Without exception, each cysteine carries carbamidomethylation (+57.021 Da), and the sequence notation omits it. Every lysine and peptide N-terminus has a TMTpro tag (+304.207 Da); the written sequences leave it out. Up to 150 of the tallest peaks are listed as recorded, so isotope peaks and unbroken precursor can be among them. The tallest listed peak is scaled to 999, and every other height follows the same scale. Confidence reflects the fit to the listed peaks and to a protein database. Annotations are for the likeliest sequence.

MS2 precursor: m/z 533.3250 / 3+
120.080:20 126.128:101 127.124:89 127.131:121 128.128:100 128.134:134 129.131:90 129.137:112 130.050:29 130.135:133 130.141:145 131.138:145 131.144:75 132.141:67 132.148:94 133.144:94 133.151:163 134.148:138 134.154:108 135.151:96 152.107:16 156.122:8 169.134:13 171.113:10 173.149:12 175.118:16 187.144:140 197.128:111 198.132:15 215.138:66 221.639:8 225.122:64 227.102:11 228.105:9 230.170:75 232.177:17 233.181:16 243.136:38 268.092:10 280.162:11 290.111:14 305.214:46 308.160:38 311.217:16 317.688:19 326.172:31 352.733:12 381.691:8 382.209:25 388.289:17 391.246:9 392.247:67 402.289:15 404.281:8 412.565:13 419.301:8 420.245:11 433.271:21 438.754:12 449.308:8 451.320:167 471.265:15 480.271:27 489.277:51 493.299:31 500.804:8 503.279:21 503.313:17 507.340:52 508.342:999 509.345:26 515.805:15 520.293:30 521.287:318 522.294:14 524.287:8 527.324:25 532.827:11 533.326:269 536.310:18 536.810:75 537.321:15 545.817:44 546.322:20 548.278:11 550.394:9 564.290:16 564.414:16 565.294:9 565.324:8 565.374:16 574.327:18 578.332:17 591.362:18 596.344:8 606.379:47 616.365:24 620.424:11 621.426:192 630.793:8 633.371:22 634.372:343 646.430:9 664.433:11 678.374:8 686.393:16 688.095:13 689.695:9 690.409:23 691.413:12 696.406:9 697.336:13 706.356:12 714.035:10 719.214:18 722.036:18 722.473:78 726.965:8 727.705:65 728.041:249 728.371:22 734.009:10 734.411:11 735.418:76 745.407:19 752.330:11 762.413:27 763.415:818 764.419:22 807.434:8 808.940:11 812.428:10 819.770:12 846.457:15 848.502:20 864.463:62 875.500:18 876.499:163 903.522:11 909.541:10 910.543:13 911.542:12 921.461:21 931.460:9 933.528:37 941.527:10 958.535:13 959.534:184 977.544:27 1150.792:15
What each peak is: [(451.320, "y1 +K"), (508.342, "y2 +G"), (621.426, "y3 +L"), (311.217, "y3++"), (722.473, "y4 +T"), (392.247, "b1 +S"), (521.287, "b2 +E"), (634.372, "b3 +L"), (763.415, "b4 +E"), (876.499, "b5 +L"), (977.544, "b6 +T"), (352.733, "y4-H2O++"), (503.279, "b2-H2O"), (616.365, "b3-H2O"), (745.407, "b4-H2O"), (959.534, "b6-H2O"), (493.299, "a2"), (606.379, "a3"), (735.418, "a4"), (848.502, "a5"), (527.324, "precursor-H2O+++"), (533.326, "precursor+++"), (171.113, "internal LG"), (187.144, "internal LT-CO"), (197.128, "internal LT-H2O"), (215.138, "internal LT"), (225.122, "internal EL-H2O"), (243.136, "internal EL"), (305.214, "whole tag"), (126.128, "tag reporter"), (127.124, "tag reporter"), (127.131, "tag reporter"), (128.128, "tag reporter"), (128.134, "tag reporter"), (129.131, "tag reporter"), (129.137, "tag reporter"), (130.135, "tag reporter"), (130.141, "tag reporter"), (131.138, "tag reporter"), (131.144, "tag reporter"), (132.141, "tag reporter"), (132.148, "tag reporter"), (133.144, "tag reporter"), (133.151, "tag reporter"), (134.148, "tag reporter"), (134.154, "tag reporter"), (135.151, "tag reporter"), (198.132, "internal LT-H2O 13C"), (509.345, "y2 13C"), (522.294, "b2 13C"), (764.419, "b4 13C")]
Candidates, best first:
  SELELTLGK	almost certain, 99%
Modified residues: only the fixed ones
Elemental formula: C59[13C]14H126N12[15N]4O22
Error: -3.2 ppm
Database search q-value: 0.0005
Order not fixed by the main ion series: none

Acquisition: Organism(s): Homo sapiens. Recorded for this sample: run type: fraction series; material: spinal cord tissue; extract: high-pH reversed-phase peptide fraction; fraction: 86. For digestion, trypsin was used. The instrument in this experiment was Orbitrap Astral; ions were fragmented by HCD.